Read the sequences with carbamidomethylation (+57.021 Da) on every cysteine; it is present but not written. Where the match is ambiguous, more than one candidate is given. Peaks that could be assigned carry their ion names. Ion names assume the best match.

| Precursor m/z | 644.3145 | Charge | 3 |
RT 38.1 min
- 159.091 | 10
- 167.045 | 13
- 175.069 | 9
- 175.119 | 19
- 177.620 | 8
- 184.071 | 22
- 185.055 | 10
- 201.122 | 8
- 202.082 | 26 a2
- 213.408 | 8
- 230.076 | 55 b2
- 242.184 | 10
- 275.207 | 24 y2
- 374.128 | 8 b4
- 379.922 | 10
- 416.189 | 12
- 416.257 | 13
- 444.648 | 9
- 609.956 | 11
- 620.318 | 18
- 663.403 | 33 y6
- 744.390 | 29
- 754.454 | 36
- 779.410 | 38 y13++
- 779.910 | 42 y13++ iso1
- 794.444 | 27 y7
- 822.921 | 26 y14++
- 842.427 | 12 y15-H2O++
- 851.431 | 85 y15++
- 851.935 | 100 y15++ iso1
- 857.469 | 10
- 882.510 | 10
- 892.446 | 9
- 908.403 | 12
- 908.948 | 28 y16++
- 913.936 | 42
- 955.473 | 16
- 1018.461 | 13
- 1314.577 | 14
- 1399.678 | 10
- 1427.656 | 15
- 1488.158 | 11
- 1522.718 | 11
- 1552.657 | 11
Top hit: NDGSAERPYFMSSTLKK
Certainty: fairly high, 90%
Mods: none
Formula: C83H131N23O28S
Monoisotopic mass: 1929.9255 Da
Share of listed intensity explained: 53%
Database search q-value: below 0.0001
Source protein: Choline transporter-like protein 2 (SLC44A2, Q8IWA5)
Residues: 678-694
Taxon: Homo sapiens
Observed mass: 1929.922 Da
Residues whose order the peaks leave open: A5-F10, S12-L15

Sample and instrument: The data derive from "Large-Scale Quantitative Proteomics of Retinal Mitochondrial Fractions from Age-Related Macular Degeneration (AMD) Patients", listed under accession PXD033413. The sample derives from Homo sapiens. Recorded for this sample: material: retinal pigment epithelium, organelle-enriched fraction; clinical group: early AMD (Minnesota Grading System stage 2). The protease used was trypsin. Data were collected on Orbitrap Fusion Lumos.